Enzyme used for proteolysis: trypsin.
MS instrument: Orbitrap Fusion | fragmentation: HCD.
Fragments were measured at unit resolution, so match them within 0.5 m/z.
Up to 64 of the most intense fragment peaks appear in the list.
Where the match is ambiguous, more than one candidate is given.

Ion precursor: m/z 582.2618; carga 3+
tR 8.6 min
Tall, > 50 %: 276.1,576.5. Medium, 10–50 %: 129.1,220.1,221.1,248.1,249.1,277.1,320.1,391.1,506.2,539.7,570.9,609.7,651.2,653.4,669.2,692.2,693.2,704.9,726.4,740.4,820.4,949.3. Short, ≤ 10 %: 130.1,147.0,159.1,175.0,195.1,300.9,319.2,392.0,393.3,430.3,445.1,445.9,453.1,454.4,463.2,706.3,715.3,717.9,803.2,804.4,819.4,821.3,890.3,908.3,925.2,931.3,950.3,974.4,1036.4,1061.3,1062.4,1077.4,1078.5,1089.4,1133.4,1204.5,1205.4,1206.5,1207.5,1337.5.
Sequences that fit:
1. QHAAMEKEQWN(deam)DTR, probability 90%
Mods: deamidation on N11; Calculated mass: 1743.7635 Da; Error: +0.1 ppm; Measured neutral mass: 1743.764 Da; Residues the ladder does not order: Q1-H2
Fragment annotation: W immonium = 159.1, y1 = 175.0, b2-H2O = 248.1, b2-NH3 = 249.1, y2 = 276.1, b3-H2O = 319.2, b3-NH3 = 320.1, y3 = 391.1, y3 13C = 392.0, b8-H2O²⁺ = 454.4, b8²⁺ = 463.2, y4 = 506.2, y13³⁺ or y8²⁺ = 539.7, p-H2O³⁺ = 576.5, b6-NH3 = 651.2, y5 = 692.2, y5 13C = 693.2, y11²⁺ = 704.9, b12-H2O²⁺ = 726.4, y12²⁺ = 740.4, y6-NH3 = 803.2, y6 = 820.4, y6 13C = 821.3, y7 = 949.3, y7 13C = 950.3, y8 = 1077.4, y8 13C = 1078.5, y9 = 1206.5, y10 = 1337.5